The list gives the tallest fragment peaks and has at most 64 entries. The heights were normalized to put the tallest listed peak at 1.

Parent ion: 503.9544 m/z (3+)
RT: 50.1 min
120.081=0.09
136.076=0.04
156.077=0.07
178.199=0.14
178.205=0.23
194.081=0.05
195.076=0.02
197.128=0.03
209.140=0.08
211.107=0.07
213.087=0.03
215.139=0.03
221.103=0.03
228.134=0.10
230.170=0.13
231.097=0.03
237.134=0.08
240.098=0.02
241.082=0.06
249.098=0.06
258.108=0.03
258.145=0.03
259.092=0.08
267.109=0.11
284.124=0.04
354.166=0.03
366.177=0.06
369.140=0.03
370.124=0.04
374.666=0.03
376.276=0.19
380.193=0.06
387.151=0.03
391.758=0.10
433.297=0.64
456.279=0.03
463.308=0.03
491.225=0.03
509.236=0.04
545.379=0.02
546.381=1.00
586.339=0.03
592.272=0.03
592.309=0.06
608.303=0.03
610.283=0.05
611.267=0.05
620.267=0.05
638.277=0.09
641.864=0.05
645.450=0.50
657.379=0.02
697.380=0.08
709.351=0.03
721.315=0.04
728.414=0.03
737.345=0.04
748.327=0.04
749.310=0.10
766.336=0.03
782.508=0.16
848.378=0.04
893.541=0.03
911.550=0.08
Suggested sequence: VQEEIEHVIGK[TMT6plex]
Match confidence: firm, 99%
PTMs: a TMT 6/10/11-plex tag on K11
Share of listed intensity explained: 70%
Bonds covered: 7 of 10
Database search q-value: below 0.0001
Measured neutral mass: 1508.841 Da
Marked peaks: {"y3": 546.381, "y2": 433.297, "y4": 645.450, "y1": 376.276, "y5": 782.508, "intact tag": 230.170, "internal EH": 267.109, "b2": 228.134, "y5^2": 391.758, "internal EE": 259.092, "internal HV-CO": 209.140, "internal HV": 237.134, "y6": 911.550, "y10-NH3^2": 697.380, "b2-NH3": 211.107, "internal EE-H2O": 241.082, "internal EHV": 366.177, "internal EH-H2O": 249.098, "internal IEH": 380.193, "y9^2": 641.864, "internal EIEH": 509.236, "b7-NH3": 848.378, "internal QE": 258.108, "internal QEE-H2O": 369.140, "y6-H2O": 893.541, "internal QEE": 387.151, "y6^2": 456.279, "internal EE-CO": 231.097, "internal QE-H2O": 240.098}

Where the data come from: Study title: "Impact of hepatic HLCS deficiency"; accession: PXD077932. The sample derives from Mus musculus. The sample: run type: fraction series; material: liver; genotype: Hlcs floxed; time: 24 h fasted; tmt mix: eGFP-injected control and iCre-injected Hlcs liver knockout; fraction: 21. Protease: trypsin. Instrument: Orbitrap Fusion Lumos (fragmentation by HCD).